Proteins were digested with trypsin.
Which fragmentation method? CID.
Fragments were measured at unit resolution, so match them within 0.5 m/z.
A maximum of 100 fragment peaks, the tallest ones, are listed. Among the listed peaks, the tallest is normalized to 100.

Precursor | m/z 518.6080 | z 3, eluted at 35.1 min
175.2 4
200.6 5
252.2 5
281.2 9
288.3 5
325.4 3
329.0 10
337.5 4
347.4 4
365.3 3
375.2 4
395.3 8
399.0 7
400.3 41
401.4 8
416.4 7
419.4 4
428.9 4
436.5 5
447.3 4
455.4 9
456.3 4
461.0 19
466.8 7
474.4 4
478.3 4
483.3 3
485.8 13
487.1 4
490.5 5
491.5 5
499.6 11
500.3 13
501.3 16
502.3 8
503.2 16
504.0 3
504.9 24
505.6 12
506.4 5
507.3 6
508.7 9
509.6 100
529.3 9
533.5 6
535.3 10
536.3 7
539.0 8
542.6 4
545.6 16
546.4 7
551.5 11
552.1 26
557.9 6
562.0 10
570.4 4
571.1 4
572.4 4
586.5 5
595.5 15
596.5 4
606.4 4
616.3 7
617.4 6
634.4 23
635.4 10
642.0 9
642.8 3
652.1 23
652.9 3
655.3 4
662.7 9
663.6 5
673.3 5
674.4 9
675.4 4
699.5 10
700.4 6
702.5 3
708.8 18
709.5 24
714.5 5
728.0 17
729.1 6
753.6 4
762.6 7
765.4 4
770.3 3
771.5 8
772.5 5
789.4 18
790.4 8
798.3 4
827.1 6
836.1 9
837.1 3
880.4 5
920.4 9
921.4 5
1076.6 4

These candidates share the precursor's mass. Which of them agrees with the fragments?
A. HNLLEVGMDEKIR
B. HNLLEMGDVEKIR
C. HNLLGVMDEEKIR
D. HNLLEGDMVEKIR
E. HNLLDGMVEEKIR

(C)
The b and y ion matches total 15 for A, 15 for B, 23 for C, 15 for D and 17 for E.

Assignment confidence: firm
Marked peaks: y(1) (175.2), y(2) (288.3), y(3) (416.4), y(4) (545.6), y(5) (674.4), y(6) (789.4), y(6)++ (395.3), y(7) (920.4), y(9) (1076.6), y(9)++ (539.0), y(10)++ (595.5), y(11)++ (652.1), y(12)++ (708.8), b(2) (252.2), b(3) (365.3), b(4) (478.3), b(5) (535.3), b(6) (634.4), b(7) (765.4), b(8) (880.4), b(9)++ (505.6), y(4) iso1 (546.4), b(6) iso1 (635.4), y(5) iso1 (675.4), y(6) iso1 (790.4), y(7) iso1 (921.4)